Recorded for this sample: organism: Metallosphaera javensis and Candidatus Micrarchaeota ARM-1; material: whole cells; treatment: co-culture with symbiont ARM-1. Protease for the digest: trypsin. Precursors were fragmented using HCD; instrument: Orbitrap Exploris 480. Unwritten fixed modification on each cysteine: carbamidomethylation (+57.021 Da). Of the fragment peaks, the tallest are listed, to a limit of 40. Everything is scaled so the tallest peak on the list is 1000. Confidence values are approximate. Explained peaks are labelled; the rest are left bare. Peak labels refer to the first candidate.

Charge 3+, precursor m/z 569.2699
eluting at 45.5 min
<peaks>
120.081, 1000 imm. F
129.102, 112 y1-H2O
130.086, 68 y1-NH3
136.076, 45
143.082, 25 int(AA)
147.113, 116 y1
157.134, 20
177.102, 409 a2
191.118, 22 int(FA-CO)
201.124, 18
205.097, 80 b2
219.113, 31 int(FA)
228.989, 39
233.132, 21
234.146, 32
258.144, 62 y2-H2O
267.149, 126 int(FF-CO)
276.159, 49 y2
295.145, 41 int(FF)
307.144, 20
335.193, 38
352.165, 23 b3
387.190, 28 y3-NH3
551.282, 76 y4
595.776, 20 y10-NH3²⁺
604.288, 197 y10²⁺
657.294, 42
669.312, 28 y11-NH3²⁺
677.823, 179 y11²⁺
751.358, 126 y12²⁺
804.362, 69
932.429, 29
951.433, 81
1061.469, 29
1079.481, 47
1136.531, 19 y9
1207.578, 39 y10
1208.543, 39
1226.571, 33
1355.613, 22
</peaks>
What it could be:
- GFFFAANREDFQEK (secure, 99%)
Modifications: none
Formula: C79H108N20O23
Calculated mass: 1704.7896 Da
Intensity explained: 82%
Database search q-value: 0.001
Neutral mass: 1704.788 Da
Stretches of unproven order: G1-F2, A6-D10, F11-Q12